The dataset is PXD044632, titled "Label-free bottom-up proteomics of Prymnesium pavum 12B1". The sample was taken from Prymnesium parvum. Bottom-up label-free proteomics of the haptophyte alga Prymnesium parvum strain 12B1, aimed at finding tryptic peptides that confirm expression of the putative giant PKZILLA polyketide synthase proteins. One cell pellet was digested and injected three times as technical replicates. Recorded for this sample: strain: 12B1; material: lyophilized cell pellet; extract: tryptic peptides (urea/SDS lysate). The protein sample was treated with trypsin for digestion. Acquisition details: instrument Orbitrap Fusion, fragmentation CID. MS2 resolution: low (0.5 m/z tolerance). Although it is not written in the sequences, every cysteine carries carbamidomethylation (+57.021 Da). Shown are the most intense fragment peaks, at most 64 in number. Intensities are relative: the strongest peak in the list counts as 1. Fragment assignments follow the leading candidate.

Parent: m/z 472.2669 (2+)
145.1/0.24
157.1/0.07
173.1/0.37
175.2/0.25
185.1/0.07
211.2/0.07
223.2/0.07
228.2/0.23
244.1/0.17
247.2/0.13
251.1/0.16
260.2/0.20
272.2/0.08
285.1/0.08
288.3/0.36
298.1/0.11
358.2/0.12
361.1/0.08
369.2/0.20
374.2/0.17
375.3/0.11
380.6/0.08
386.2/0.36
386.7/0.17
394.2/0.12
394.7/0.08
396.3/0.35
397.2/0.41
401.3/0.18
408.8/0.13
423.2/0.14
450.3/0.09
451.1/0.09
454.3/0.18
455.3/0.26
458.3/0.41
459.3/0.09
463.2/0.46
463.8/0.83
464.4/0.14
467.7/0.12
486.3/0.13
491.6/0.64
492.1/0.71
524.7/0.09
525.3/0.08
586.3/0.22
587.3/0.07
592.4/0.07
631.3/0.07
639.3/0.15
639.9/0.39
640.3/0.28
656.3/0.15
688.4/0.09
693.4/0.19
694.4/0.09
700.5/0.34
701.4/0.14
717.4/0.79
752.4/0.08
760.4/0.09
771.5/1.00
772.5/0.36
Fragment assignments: 175.2: y1 | 288.3: y2 | 401.3: y3 | 458.3: y4 | 586.3: y5 | 700.5: y6 | 771.5: y7 | 386.2: y7^2+ | 173.1: b2 | 244.1: b3 | 358.2: b4 | 486.3: b5 | 656.3: b7 | 157.1: y1-H2O | 525.3: b6-H2O | 639.3: b7-NH3 | 752.4: b8-NH3 | 145.1: a2 | 463.2: prec-H2O^2+ | 459.3: y4 13C | 587.3: y5 13C | 701.4: y6 13C | 772.5: y7 13C
Assignment: TAANQGILR [99%]
PTMs: none | Precursor mass error: -5.8 ppm | Intensity explained: 41% | Bonds covered: 7 of 8 | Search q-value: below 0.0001 | Organism: Prymnesium parvum | Measured neutral mass: 942.519 Da | Order not fixed by the main ion series: T1-A2